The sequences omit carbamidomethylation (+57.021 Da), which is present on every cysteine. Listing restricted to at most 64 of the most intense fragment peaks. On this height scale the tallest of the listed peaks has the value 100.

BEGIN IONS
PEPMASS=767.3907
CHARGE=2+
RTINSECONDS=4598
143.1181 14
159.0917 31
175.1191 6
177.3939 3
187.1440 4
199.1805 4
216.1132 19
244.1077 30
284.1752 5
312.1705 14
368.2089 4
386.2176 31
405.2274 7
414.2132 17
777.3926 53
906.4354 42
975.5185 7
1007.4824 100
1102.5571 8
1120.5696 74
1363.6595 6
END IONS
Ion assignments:
| m/z | ion |
|---|---|
| 175.12 | y1 +R |
| 405.23 | y3 +VM |
| 777.39 | y7 |
| 906.44 | y8 +E |
| 1007.48 | y9 +T |
| 1120.57 | y10 +L |
| 1363.66 | y12 +GW |
| 414.21 | b4 |
| 1102.56 | y10-18 |
| 143.12 | a2 |
| 386.22 | a4 |
| 216.11 | internal GW-28 |
| 244.11 | internal GW |
| 159.09 | W immonium |
Proposed peptides:
  GIGWLTEGSVEVMR - near certain
Monoisotopic mass: 1532.7657 Da
Precursor error: +0.7 ppm
Explained intensity: 92%
Bond coverage: 7 of 13
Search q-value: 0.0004
Protein match: Nebulin (Neb, A0A571BF58)
Location: 4360-4373
Protein's organism: Mus musculus
Residues the ladder does not order: G1-I2, G3-W4, G8-E11, V12-M13

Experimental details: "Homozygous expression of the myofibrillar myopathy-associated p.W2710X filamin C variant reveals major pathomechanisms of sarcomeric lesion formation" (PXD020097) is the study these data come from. Source organism: Mus musculus. For digestion, trypsin was used. Which instrument? Q Exactive.